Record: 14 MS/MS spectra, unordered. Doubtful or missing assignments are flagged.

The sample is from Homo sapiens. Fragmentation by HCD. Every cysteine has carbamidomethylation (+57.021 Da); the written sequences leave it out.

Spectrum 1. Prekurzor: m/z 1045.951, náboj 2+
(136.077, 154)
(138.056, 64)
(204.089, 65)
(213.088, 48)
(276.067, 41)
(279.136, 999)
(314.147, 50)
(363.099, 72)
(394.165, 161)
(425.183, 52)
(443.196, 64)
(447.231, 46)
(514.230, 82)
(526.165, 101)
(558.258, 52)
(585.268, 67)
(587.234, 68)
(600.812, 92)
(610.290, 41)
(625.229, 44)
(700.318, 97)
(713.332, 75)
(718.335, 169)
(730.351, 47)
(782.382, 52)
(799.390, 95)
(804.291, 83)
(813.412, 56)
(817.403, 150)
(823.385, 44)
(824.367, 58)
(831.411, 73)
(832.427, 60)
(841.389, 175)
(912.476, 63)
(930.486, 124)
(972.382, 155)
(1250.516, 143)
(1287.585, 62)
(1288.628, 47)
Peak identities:
m/z 136.077: Y immonium
m/z 213.088: internal DP
m/z 276.067: internal CD
m/z 279.136: y2
m/z 314.147: b5
m/z 363.099: internal SCD
m/z 394.165: y3
m/z 425.183: b6-H2O
m/z 443.196: b6
m/z 447.231: internal PSYV
m/z 514.230: b7
m/z 526.165: internal YSCD
m/z 585.268: b8
m/z 610.290: internal PSYVY
m/z 713.332: b9
m/z 804.291: y6
m/z 823.385: b10-H2O
m/z 824.367: b10-NH3
m/z 841.389: b10
m/z 1250.516: y10
Proposed sequence: GGGAAEAAQQPSYVYSCDPY
Conf.: 90%
Molecular formula: C90H127N23O33S; Monoisotopic mass: 2089.8687 Da; Matched intensity: 61%; Measured neutral mass: 2089.887 Da

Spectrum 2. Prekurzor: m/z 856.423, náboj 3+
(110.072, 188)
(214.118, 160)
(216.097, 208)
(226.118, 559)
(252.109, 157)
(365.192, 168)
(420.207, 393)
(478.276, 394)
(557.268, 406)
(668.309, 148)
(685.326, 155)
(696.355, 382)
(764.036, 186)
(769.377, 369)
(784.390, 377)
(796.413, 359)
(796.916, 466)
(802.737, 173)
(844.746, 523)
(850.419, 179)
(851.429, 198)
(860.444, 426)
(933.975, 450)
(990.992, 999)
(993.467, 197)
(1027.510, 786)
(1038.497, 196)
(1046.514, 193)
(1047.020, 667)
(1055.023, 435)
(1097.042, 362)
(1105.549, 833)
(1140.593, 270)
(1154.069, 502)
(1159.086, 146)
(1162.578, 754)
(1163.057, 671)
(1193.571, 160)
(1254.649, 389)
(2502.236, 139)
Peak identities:
m/z 110.072: H immonium
m/z 214.118: internal VN
m/z 216.097: internal NT
m/z 226.118: b3-H2O
m/z 252.109: internal HN
m/z 365.192: internal LHN
m/z 420.207: y4
m/z 478.276: internal LHNI
m/z 557.268: y5
m/z 668.309: y6-NH3
m/z 685.326: y6
m/z 696.355: y13^2+
m/z 784.390: y7
m/z 796.413: y15^2+
m/z 796.916: y15^2+ M+1
m/z 850.419: p-H2O^3+
m/z 851.429: y16-H2O^2+
m/z 860.444: y16^2+
m/z 933.975: y17^2+
m/z 990.992: y18^2+
m/z 1027.510: y10
m/z 1046.514: y19-NH3^2+
m/z 1055.023: y19^2+
m/z 1097.042: y20-NH3^2+
m/z 1105.549: y20^2+
m/z 1140.593: y11
m/z 1154.069: y21-NH3^2+
m/z 1162.578: y21^2+
m/z 1254.649: y12
Proposed sequence: GSVNTQNFQSLHNIGSVVQHSEGK
Conf.: 99%
Molecular formula: C108H171N35O38; Monoisotopic mass: 2566.2524 Da; Matched intensity: 77%; Measured neutral mass: 2566.247 Da

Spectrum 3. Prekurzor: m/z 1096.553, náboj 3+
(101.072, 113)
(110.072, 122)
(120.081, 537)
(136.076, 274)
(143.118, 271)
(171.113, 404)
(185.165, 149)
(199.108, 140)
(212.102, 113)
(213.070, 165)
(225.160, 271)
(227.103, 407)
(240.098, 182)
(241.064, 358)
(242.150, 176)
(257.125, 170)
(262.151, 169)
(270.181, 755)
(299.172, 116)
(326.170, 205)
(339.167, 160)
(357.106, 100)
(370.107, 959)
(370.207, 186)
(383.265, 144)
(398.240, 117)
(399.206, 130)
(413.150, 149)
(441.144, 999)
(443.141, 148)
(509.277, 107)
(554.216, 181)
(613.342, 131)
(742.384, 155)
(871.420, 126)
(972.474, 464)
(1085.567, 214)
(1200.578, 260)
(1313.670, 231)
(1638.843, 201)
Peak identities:
m/z 101.072: Q immonium
m/z 110.072: H immonium
m/z 120.081: F immonium
m/z 136.076: Y immonium
m/z 143.118: a2
m/z 171.113: b2
m/z 199.108: internal PE-CO
m/z 212.102: internal NP
m/z 227.103: internal PE
m/z 242.150: internal IQ
m/z 257.125: internal QQ
m/z 262.151: y2
m/z 270.181: b3
m/z 326.170: internal PEV
m/z 370.207: internal IQQ
m/z 383.265: b4
m/z 399.206: y3
m/z 613.342: y5
m/z 742.384: y6
m/z 871.420: y7
m/z 972.474: y8
m/z 1085.567: y9
m/z 1200.578: y10
m/z 1313.670: y11
m/z 1638.843: y14
Proposed sequence: GLVIQQVFDN(deam)GSIYNPEVLDITEETLHSR
Conf.: 60%
Competing matches: GLVIQQ(deam)VFDNGSIYNPEVLDITEETLHSR - 10%; GLVIQQVFDNGSIYN(deam)PEVLDITEETLHSR - 10%; GLVIQ(deam)QVFDNGSIYNPEVLDITEETLHSR - 10%
Too few site-determining ions to place the modification firmly.
Measured neutral mass: 3286.637 Da

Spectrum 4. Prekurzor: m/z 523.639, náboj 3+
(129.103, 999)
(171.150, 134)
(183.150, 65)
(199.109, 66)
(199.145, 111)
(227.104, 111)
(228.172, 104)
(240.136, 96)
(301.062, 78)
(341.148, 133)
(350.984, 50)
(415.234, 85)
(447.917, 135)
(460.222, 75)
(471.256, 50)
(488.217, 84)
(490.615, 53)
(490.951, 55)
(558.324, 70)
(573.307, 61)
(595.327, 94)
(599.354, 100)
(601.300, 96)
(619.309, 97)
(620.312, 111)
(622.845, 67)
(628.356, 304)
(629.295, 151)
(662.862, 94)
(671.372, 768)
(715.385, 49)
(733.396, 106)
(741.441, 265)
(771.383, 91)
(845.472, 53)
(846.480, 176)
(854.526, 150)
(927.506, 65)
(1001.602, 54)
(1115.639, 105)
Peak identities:
m/z 129.103: y1-H2O
m/z 228.172: b2
m/z 341.148: internal PEN
m/z 415.234: y4
m/z 447.917: y12^3+
m/z 488.217: internal PENF
m/z 490.615: y13^3+
m/z 490.951: y13^3+ M+1
m/z 558.324: y10^2+
m/z 601.300: internal PENFL
m/z 622.845: y11^2+
m/z 628.356: y6
m/z 662.862: y12-NH3^2+
m/z 671.372: y12^2+
m/z 715.385: b6
m/z 741.441: y7
m/z 854.526: y8
m/z 1001.602: y9
m/z 1115.639: y10
Proposed sequence: VKPENFLIGRPGNK
Conf.: 99%
Molecular formula: C71H117N21O19; Monoisotopic mass: 1567.8835 Da; Matched intensity: 65%; Measured neutral mass: 1567.895 Da

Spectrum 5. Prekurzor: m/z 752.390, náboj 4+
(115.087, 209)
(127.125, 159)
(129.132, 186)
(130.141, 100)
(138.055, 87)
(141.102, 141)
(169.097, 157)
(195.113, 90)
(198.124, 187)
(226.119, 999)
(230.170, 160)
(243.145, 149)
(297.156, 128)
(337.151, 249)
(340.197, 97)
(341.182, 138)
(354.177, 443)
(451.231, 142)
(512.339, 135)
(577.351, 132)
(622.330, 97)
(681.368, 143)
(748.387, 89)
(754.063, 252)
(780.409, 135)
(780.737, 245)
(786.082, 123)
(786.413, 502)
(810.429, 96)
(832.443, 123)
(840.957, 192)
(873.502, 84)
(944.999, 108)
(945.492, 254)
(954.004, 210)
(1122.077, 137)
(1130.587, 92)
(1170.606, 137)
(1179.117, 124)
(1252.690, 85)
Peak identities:
m/z 141.102: internal AP-CO
m/z 169.097: internal AP
m/z 195.113: internal PP
m/z 198.124: a2
m/z 226.119: b2
m/z 297.156: internal PQA
m/z 337.151: b3-NH3
m/z 341.182: y3
m/z 354.177: b3
m/z 451.231: b4
m/z 681.368: y6
m/z 754.063: y22^3+
m/z 786.413: y23^3+
m/z 832.443: y16-NH3^2+
m/z 840.957: y16^2+
m/z 944.999: y18-H2O^2+
m/z 945.492: y18-NH3^2+
m/z 954.004: y18^2+
m/z 1122.077: y22-NH3^2+
m/z 1130.587: y22^2+
m/z 1170.606: y23-NH3^2+
m/z 1179.117: y23^2+
Proposed sequence: PQQPQAPPAGQPQ(deam)GPPRPPQGGRPSRPPQ
Conf.: 85%
Competing matches: something unlisted - 15%
Molecular formula: C130H204N44O39; Monoisotopic mass: 3005.5332 Da; Matched intensity: 68%; Measured neutral mass: 3005.531 Da

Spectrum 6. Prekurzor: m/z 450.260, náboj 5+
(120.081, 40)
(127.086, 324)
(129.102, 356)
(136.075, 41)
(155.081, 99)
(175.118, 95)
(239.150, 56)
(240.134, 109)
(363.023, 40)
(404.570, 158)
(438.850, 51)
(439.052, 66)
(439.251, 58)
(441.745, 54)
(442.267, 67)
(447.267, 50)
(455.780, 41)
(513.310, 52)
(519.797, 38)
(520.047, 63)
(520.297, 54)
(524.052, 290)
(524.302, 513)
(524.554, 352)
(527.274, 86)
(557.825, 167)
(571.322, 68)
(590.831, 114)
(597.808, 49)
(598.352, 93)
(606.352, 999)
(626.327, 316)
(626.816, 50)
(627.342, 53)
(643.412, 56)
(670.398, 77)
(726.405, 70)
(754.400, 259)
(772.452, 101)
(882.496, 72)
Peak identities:
m/z 175.118: y1
m/z 447.267: y11^3+
m/z 670.398: y11^2+
Proposed sequence: (carb)-SREPAAPRQPGRKTRVEIR
Conf.: 60%
Competing matches: something unlisted - 40%
Measured neutral mass: 2246.264 Da

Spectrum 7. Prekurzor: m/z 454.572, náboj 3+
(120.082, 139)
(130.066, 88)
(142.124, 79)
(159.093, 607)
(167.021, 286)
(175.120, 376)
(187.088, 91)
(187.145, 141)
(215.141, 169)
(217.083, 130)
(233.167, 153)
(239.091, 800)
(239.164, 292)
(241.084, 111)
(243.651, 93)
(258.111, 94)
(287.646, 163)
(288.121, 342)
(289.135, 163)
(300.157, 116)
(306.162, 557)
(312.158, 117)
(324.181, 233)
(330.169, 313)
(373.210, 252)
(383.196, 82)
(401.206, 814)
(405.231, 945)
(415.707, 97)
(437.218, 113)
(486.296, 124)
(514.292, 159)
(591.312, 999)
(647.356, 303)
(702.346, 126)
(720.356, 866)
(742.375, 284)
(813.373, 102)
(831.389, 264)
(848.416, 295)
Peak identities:
m/z 159.093: W immonium
m/z 175.120: y1
m/z 187.145: a2
m/z 215.141: b2
m/z 217.083: internal TD
m/z 258.111: internal QE
m/z 287.646: y4-NH3^2+
m/z 288.121: internal TDA
m/z 289.135: y2-NH3
m/z 300.157: internal DAI
m/z 306.162: y2
m/z 312.158: b3-H2O
m/z 330.169: b3
m/z 373.210: a4
m/z 383.196: b4-H2O
m/z 401.206: b4
m/z 405.231: y3
m/z 415.707: y6-H2O^2+
m/z 486.296: a5
m/z 514.292: b5
m/z 591.312: y4
m/z 702.346: y5-H2O
m/z 720.356: y5
m/z 831.389: y6-NH3
m/z 848.416: y6
Proposed sequence: ITDAIQEWVMR
Conf.: 99%
Molecular formula: C60H96N16O18S; Monoisotopic mass: 1360.6809 Da; Matched intensity: 72%; Measured neutral mass: 1360.694 Da

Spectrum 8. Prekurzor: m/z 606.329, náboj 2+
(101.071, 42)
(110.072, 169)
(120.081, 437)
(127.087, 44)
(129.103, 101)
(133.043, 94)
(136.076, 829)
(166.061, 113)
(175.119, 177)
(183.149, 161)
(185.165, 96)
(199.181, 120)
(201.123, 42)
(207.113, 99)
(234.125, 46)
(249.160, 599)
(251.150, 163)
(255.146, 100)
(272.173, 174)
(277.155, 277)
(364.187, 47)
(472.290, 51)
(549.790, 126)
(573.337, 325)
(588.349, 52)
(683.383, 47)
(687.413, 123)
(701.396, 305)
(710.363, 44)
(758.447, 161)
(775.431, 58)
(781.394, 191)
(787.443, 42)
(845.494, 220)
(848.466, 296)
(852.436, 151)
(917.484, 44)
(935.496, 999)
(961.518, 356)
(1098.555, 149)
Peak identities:
m/z 101.071: Q immonium
m/z 120.081: F immonium
m/z 136.076: Y immonium
m/z 175.119: y1
m/z 201.123: internal SL
m/z 249.160: a2
m/z 255.146: y2-NH3
m/z 272.173: y2
m/z 277.155: b2
m/z 364.187: b3
m/z 472.290: y4
m/z 549.790: y9^2+
m/z 573.337: y5
m/z 683.383: y6-H2O
m/z 701.396: y6
m/z 848.466: y7
m/z 917.484: y8-H2O
m/z 935.496: y8
m/z 1098.555: y9
Proposed sequence: LYSFQTSLPR
Conf.: 99%
Molecular formula: C56H86N14O16; Monoisotopic mass: 1210.6346 Da; Matched intensity: 66%; Measured neutral mass: 1210.643 Da

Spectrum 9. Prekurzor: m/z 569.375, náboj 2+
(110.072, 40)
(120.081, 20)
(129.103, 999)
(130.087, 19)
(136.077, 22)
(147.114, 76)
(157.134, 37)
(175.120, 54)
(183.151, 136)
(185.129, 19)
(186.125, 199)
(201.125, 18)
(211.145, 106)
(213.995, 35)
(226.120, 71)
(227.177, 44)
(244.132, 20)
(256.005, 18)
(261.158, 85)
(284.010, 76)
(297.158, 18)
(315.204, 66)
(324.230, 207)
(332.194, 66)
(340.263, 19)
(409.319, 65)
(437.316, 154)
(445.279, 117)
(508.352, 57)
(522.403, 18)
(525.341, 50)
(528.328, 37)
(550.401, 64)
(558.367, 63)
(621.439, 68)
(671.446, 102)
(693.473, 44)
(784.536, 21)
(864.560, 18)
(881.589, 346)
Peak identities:
m/z 129.103: y1-H2O
m/z 130.087: y1-NH3
m/z 147.114: y1
m/z 244.132: y2-NH3
m/z 261.158: y2
m/z 324.230: internal PIL
m/z 332.194: y3
m/z 340.263: internal ILI
m/z 437.316: internal PILI
m/z 445.279: y4
m/z 525.341: y10-NH3^2+
m/z 550.401: internal PILIL
m/z 558.367: y5
m/z 621.439: internal PILILA
m/z 671.446: y6
m/z 693.473: b7
m/z 784.536: y7
m/z 864.560: y8-NH3
m/z 881.589: y8
Proposed sequence: AGKPILILANK
Conf.: 99%
Molecular formula: C53H96N14O13; Monoisotopic mass: 1136.7281 Da; Matched intensity: 69%; Measured neutral mass: 1136.735 Da

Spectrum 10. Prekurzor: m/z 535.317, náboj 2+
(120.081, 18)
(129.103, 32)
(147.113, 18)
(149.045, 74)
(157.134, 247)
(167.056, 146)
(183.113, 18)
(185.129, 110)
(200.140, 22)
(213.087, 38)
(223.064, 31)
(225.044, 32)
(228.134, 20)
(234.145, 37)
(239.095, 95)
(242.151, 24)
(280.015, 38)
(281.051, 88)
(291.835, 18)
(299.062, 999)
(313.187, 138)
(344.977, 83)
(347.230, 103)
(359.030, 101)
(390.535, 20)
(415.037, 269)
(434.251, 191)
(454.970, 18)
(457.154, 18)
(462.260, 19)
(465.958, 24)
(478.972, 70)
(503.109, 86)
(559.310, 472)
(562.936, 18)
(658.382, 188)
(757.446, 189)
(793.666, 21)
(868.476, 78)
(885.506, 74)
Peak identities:
m/z 129.103: y1-H2O
m/z 147.113: y1
m/z 157.134: a2
m/z 185.129: b2
m/z 200.140: internal QV-CO
m/z 213.087: internal PD
m/z 228.134: internal QV
m/z 234.145: y2
m/z 242.151: internal LQ
m/z 313.187: b3
m/z 347.230: y3
m/z 434.251: y8-H2O^2+
m/z 462.260: y4
m/z 559.310: y5
m/z 658.382: y6
m/z 757.446: y7
m/z 868.476: y8-NH3
m/z 885.506: y8
Proposed sequence: ALQVVPDLSK
Conf.: 99%
Molecular formula: C48H84N12O15; Monoisotopic mass: 1068.6179 Da; Matched intensity: 47%; Measured neutral mass: 1068.619 Da

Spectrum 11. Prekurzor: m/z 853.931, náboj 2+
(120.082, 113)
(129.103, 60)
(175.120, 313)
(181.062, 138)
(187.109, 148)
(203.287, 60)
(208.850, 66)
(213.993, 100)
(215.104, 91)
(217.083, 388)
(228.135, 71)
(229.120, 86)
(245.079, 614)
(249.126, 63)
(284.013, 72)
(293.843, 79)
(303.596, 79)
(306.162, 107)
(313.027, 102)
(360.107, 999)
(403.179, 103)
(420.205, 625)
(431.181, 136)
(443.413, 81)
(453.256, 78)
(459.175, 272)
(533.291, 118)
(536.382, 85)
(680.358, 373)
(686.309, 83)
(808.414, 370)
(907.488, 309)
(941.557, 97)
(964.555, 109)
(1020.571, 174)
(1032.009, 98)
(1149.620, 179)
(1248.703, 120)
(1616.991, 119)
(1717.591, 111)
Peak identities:
m/z 120.082: F immonium
m/z 175.120: y1
m/z 187.109: internal DV-CO
m/z 215.104: internal DV
m/z 217.083: a2
m/z 228.135: internal VQ
m/z 229.120: internal VE
m/z 245.079: b2
m/z 306.162: y2
m/z 360.107: b3
m/z 403.179: y3-NH3
m/z 420.205: y3
m/z 431.181: a4
m/z 459.175: b4
m/z 533.291: y4
m/z 680.358: y5
m/z 808.414: y6
m/z 907.488: y7
m/z 1020.571: y8
m/z 1149.620: y9
Proposed sequence: DEDVVELVQFLNMR
Conf.: 99%
Molecular formula: C74H119N19O25S; Monoisotopic mass: 1705.8345 Da; Matched intensity: 76%; Measured neutral mass: 1705.847 Da

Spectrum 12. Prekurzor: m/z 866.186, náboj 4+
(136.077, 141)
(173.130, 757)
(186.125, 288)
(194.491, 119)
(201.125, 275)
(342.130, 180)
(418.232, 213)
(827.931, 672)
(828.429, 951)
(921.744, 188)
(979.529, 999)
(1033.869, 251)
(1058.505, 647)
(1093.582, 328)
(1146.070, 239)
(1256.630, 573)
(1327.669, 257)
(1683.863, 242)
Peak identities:
m/z 136.077: Y immonium
m/z 173.130: a2
m/z 186.125: internal GK
m/z 201.125: b2
m/z 342.130: internal PED
m/z 418.232: y4
m/z 827.931: y15^2+
m/z 828.429: y15^2+ M+1
m/z 979.529: y9
m/z 1058.505: b10
m/z 1093.582: y10
m/z 1146.070: y21^2+
m/z 1256.630: y11
m/z 1327.669: y12
Proposed sequence: TVGKPEDTTEISDAYTVIDVAYNPDVLHAAEK
Conf.: 90%
Molecular formula: C152H237N37O55; Monoisotopic mass: 3460.6886 Da; Matched intensity: 89%; Measured neutral mass: 3460.715 Da

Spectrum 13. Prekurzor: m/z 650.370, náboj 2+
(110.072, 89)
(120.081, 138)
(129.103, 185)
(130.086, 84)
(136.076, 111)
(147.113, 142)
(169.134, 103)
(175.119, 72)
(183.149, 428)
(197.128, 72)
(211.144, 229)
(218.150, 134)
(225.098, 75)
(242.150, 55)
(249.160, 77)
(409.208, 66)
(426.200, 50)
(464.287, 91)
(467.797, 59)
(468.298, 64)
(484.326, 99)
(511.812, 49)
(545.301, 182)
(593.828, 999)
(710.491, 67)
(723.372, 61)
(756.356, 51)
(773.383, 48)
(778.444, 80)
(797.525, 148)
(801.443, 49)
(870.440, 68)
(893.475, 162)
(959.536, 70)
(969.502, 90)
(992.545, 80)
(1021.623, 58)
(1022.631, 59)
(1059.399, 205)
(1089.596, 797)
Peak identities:
m/z 120.081: F immonium
m/z 129.103: y1-H2O
m/z 130.086: y1-NH3
m/z 147.113: y1
m/z 169.134: internal PV-CO
m/z 183.149: a2
m/z 197.128: internal PV
m/z 211.144: b2
m/z 218.150: y2
m/z 409.208: internal PPVD
m/z 426.200: internal PVDN
m/z 464.287: y4
m/z 545.301: y10^2+
m/z 593.828: y11^2+
m/z 723.372: b7
m/z 778.444: y7
m/z 893.475: y8
m/z 992.545: y9
m/z 1089.596: y10
Proposed sequence: LPPVDNSIFVAK
Conf.: 99%
Molecular formula: C61H98N14O17; Monoisotopic mass: 1298.7234 Da; Matched intensity: 71%; Measured neutral mass: 1298.725 Da

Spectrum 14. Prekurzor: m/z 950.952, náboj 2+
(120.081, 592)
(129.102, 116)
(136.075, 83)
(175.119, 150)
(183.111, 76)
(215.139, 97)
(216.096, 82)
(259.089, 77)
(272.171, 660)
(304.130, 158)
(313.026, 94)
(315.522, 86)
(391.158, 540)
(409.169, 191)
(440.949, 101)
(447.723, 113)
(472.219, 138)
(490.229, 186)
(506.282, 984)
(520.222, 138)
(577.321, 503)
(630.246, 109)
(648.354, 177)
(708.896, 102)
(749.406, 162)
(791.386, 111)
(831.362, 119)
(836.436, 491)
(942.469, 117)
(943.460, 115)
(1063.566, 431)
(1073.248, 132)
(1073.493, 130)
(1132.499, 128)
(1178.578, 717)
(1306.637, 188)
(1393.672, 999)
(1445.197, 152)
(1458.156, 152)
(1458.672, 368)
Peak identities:
m/z 120.081: F immonium
m/z 175.119: y1
m/z 216.096: internal SQ
m/z 272.171: y2
m/z 304.130: b3-H2O
m/z 391.158: b4-H2O
m/z 409.169: b4
m/z 490.229: b5-H2O
m/z 506.282: y4
m/z 577.321: y5
m/z 648.354: y6
m/z 749.406: y7
m/z 836.436: y8
m/z 1063.566: y10
m/z 1178.578: y11
m/z 1306.637: y12
m/z 1393.672: y13
Proposed sequence: SSFSVSQDLNSTAAPHPR
Conf.: 90%
Molecular formula: C80H125N25O29; Monoisotopic mass: 1899.9075 Da; Matched intensity: 72%; Measured neutral mass: 1899.889 Da